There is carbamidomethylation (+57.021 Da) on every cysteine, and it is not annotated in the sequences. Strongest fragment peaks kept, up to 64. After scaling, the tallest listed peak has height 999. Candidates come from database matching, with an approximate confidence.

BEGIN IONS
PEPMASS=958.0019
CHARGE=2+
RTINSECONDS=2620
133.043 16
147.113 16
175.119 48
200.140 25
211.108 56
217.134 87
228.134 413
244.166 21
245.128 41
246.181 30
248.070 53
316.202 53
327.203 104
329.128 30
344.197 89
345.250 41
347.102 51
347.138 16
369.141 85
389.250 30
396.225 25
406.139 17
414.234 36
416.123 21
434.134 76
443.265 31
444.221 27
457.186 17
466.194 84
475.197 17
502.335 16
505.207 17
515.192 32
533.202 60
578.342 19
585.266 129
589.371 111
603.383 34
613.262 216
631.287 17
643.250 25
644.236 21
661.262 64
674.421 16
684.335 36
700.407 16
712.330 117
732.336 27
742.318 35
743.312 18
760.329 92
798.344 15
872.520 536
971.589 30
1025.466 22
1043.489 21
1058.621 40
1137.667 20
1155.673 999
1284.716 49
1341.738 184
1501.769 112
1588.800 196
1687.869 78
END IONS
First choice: VQVSCGEPSVPTATLTIR
Est. probability: 99%
Molecular formula: C81H139N23O28S; Calculated monoisotopic mass: 1913.9881 Da; Matched intensity: 70%; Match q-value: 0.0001; Protein: 2-isopropylmalate synthase (leuA, P48576); Position in protein: 412-429; Species: Synechocystis sp.; Neutral mass: 1913.989 Da
Interpreted peaks:
y1: 175.119
y3: 389.250
y4: 502.335
y5: 603.383
y6: 674.421
y8: 872.520
y9: 971.589
y10: 1058.621
y11: 1155.673
y11++: 578.342
y12: 1284.716
y13: 1341.738
y14: 1501.769
y15: 1588.800
y16: 1687.869
b2: 228.134
b3: 327.203
b4: 414.234
b6: 631.287
b7: 760.329
b10: 1043.489
y11-H2O: 1137.667
b2-NH3: 211.108
b4-H2O: 396.225
b7-H2O: 742.318
b10-H2O: 1025.466
a2: 200.140
a7: 732.336
internal SC: 248.070
internal VSC-H2O: 329.128
internal CGE: 347.102
internal VSC: 347.138
internal SCGE: 434.134
internal QVSC: 475.197
immonium C(cam): 133.043

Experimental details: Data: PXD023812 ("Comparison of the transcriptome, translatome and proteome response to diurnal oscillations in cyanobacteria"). The biological material was derived from Synechocystis sp. PCC 6803 substr. GT-I. Digested with trypsin. The mass spectrometer used was Q Exactive HF, with HCD as the fragmentation method.